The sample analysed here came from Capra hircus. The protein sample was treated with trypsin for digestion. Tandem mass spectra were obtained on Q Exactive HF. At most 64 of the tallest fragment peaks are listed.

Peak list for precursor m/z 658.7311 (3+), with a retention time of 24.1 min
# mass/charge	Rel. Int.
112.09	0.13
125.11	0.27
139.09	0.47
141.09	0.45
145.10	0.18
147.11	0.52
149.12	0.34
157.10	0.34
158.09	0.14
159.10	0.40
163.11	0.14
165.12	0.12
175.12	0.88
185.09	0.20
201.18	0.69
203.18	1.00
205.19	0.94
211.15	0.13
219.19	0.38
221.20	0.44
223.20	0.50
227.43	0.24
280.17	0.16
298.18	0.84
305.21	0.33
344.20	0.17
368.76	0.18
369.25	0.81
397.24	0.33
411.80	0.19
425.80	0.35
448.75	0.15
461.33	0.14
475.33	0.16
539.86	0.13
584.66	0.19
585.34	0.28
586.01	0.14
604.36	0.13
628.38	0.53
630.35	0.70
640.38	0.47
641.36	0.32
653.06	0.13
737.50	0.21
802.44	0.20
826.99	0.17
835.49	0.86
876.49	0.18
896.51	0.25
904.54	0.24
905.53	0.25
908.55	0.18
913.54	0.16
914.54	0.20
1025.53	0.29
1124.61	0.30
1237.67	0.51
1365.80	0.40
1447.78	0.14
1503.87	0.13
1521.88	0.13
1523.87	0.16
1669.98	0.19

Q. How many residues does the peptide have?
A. 8 amino acid residues.

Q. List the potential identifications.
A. {"(+304.21)-K(+304.21)LVEEC(+57.02)K(+304.21)R": "99%"}

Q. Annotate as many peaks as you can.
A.
y1	175.12
y4	896.51
y4²⁺	448.75
y5	1025.53
y6	1124.61
y7	1237.67
b1	737.50
b1²⁺	369.25
b2²⁺	425.80
b3²⁺	475.33
b4²⁺	539.86
y1-NH3	158.09
p-NH3³⁺	653.06
imm R-NH3	112.09

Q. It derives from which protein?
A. MSP domain-containing protein (A0A8C2SD00), residues 356 to 363 (other genes whose proteins hold it: 8).

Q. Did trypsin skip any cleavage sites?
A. missed=2; after K1 and K7.